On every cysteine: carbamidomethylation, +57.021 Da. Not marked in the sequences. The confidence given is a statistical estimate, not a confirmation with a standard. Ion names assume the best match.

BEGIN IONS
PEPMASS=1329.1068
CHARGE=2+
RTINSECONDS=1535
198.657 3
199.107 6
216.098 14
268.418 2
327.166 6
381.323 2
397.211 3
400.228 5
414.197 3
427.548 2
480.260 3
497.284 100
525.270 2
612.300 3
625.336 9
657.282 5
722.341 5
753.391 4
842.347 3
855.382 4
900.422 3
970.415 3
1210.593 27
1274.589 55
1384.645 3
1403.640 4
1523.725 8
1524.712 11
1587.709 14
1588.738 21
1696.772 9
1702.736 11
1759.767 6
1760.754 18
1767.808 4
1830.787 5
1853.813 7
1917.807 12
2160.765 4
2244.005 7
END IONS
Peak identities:
400.228 → y3
497.284 → y4
625.336 → y5
753.391 → y6
900.422 → y7
1274.589 → y10
1587.709 → y13
1702.736 → y14
1759.767 → y15
1830.787 → y16
1917.807 → y17
2244.005 → y20
216.098 → b2
414.197 → b4
612.300 → b6
480.260 → y4-NH3
1210.593 → y10-CH4SO
1523.725 → y13-CH4SO
722.341 → b7-H2O
199.107 → internal PT
327.166 → internal QPT
Candidates:
* SQPTPTQSAGN(deam)GQQPYNM(ox)QQPPQR [98%]
Elemental formula: C109H169N35O41S
Theoretical neutral mass: 2656.1936 Da
Mass error: +2.1 ppm
Share of listed intensity explained: 74%
Organism: Sordaria macrospora
Residues the ladder does not order: S1-Q2, P3-T4, P5-T6, G12-Q14, P15-N17, P22-R24

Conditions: Sample source (organism): Sordaria macrospora. Conditions of this sample: strain: R19027 (wild type); genotype: wild type; genome: PRJNA391581; material: mycelium; time: 7 days; medium: BMM liquid medium; method: trypsin digestion, pH 8. The digestion used trypsin.